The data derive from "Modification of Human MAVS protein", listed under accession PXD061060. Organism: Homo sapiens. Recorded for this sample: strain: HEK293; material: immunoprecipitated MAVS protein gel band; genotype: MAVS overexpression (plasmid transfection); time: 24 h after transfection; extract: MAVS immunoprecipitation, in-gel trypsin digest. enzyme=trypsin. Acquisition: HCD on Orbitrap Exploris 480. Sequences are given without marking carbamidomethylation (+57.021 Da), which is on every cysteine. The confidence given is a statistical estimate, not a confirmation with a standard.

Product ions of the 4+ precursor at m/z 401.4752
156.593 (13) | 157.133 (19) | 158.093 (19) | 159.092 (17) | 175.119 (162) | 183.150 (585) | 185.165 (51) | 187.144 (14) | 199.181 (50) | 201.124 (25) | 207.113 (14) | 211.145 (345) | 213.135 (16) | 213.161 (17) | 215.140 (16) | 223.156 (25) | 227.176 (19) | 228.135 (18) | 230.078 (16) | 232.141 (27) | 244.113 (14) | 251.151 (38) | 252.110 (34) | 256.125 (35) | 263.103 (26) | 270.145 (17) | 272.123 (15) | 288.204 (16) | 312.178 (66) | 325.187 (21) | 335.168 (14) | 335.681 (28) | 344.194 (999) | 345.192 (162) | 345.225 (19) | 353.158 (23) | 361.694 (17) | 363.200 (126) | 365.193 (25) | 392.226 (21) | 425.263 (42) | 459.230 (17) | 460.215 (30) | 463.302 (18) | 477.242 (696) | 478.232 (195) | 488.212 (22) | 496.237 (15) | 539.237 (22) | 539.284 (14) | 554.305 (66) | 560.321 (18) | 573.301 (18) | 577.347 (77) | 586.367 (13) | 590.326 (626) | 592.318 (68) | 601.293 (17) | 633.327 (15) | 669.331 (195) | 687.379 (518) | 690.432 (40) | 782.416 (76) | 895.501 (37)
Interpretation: MNLHLVLIDELHR (0.99)
Calculated mass: 1601.8712 Da
Precursor mass error: +0.3 ppm
Backbone bonds with an ion: 8 of 12
From protein: Exocyst complex component 4 (EXOC4, Q96A65)
Peak assignments: 175.119 (y1), 312.178 (y2), 156.593 (y2^2), 425.263 (y3), 213.135 (y3^2), 554.305 (y4), 669.331 (y5), 335.168 (y5^2), 782.416 (y6), 895.501 (y7), 496.237 (b4), 158.093 (y1-NH3)